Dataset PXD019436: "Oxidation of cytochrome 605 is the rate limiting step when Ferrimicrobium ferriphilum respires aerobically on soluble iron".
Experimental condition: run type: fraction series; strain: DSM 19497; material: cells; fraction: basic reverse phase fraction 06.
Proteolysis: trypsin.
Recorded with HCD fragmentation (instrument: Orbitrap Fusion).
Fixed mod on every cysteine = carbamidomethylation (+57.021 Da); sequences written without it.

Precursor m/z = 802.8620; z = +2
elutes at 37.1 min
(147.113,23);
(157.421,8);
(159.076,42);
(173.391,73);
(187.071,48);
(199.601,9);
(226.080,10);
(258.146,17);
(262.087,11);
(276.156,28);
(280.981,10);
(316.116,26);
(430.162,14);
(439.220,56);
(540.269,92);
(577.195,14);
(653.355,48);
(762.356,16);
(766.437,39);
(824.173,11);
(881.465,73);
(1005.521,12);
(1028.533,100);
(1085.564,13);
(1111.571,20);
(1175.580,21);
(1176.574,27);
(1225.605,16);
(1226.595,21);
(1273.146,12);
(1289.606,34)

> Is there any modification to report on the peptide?
Yes. Modification list: oxidation on M5.

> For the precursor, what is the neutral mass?
1603.709 Da; that is (m/z − 1.00728) times 2.

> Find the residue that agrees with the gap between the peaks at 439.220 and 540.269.
It works out to 101.049, which fits threonine (T) (residue mass 101.048).

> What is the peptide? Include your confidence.
DAENM[+15.9949]FDLLTYEK (0.99)

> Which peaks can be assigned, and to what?
y1 147.113
y2 276.156
y3 439.220
y4 540.269
y5 653.355
y6 766.437
y7 881.465
y8 1028.533
y9 1175.580
y10 1289.606
b2 187.071
b3 316.116
b4 430.162
b5 577.195
y2-H2O 258.146
y9-CH4SO 1111.571
a2 159.076
internal-NM[+15.9949] 262.087
y9 isotope 1176.574

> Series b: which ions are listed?
b2, b3, b4 and b5.

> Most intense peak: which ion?
m/z 1028.533 = y8; the last 8 residues (FDLLTYEK), charge 1+.

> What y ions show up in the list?
y1, y2, y3, y4, y5, y6, y7, y8, y9 and y10.

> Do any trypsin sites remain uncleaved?
Missed cleavages: none.